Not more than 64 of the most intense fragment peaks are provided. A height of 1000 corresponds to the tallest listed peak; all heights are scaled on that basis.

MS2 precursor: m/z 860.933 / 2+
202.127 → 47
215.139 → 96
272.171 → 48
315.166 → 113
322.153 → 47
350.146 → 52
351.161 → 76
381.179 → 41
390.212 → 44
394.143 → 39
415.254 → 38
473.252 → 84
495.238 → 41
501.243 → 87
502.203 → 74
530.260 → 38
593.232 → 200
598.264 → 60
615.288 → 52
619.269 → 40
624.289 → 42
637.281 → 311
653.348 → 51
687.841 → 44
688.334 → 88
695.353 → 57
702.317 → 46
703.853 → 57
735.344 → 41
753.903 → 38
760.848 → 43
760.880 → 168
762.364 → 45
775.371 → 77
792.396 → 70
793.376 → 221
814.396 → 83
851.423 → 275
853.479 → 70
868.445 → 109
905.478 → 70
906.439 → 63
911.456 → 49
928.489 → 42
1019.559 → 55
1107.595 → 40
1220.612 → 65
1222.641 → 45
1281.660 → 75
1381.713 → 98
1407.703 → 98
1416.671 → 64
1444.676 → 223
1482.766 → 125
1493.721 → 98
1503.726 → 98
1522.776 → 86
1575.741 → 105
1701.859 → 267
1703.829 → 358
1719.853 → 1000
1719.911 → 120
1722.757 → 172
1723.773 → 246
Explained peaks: y(6) (637.281), y(7) (793.376), y(9) (1019.559), y(12) (1220.612), y(13)++ (703.853), y(14)++ (760.880), b(3) (315.166), b(4) (501.243), b(6) (615.288), b(7) (702.317), b(9) (928.489), b(13) (1381.713), b(14) (1482.766), y(6)-H2O (619.269), y(7)-H2O (775.371), y(13)-NH3++ (695.353), y(14)-NH3 (1503.726), b(6)-NH3 (598.264), b(9)-NH3 (911.456), b(15)-NH3 (1522.776), a(4) (473.252)
Proposed sequence: SLNWGGSLIRPEATGY (confidence 99%)
Bond coverage: 9 of 15 | Taxon: Akkermansia muciniphila | Precursor neutral mass: 1719.851 Da | Specificity: one end was not made by the enzyme | Order taken from the database: S1-L2, P11-A13, G15-Y16

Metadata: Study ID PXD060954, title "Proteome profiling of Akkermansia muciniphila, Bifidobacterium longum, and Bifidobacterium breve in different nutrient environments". The sample material stems from Akkermansia muciniphila ATCC BAA-835. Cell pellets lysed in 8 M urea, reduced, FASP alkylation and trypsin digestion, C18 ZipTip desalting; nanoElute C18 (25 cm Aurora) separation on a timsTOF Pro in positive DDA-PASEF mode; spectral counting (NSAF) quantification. The sample: strain: ATCC BAA-835; treatment: monoculture; medium: BHI base medium; material: cell pellet; time: 24 h. The sample was digested using trypsin. What were the spectra measured on? timsTOF Pro.